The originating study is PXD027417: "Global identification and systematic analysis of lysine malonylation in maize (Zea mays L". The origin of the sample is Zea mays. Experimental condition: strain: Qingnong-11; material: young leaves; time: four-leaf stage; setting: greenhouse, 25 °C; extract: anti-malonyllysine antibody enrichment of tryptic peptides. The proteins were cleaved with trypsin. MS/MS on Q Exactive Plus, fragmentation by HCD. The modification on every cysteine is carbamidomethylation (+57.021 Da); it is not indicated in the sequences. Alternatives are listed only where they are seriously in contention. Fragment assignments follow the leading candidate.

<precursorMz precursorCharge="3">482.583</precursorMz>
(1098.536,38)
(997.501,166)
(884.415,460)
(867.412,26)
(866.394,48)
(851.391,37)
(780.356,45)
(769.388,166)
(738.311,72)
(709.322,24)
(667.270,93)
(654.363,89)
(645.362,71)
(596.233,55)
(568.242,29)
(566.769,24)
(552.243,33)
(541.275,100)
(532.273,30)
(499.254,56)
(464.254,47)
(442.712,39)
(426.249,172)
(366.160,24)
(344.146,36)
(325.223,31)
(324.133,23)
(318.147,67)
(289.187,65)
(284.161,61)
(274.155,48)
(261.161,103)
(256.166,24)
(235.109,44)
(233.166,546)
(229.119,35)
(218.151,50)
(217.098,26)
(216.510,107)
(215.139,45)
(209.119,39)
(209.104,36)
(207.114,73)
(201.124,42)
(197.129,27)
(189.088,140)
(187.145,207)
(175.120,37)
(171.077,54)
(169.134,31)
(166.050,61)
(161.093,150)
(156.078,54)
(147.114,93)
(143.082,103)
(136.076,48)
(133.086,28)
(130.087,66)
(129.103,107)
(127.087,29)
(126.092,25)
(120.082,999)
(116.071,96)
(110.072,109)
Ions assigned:
147.11	y1
218.15	y2
289.19	y3
426.25	y4
541.28	y5
654.36	y6
769.39	y7
884.42	y8
442.71	y8^2+
997.50	y9
499.25	y9^2+
261.16	b2
129.10	y1-H2O
130.09	y1-NH3
201.12	y2-NH3
233.17	a2
143.08	int AA
161.09	int ST-CO
171.08	int ST-H2O
187.15	int TI-CO
189.09	int ST
197.13	int TI-H2O
207.11	int FS-CO
209.10	int HA
215.14	int TI
217.10	int FS-H2O
229.12	int ID
235.11	int FS
324.13	int DHA
344.15	int IDD
110.07	Imm-H
120.08	Imm-F
First choice: LFSTIDDLDHAAK - high
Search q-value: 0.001 | Order not shown by the fragments: L1-F2, S3-T4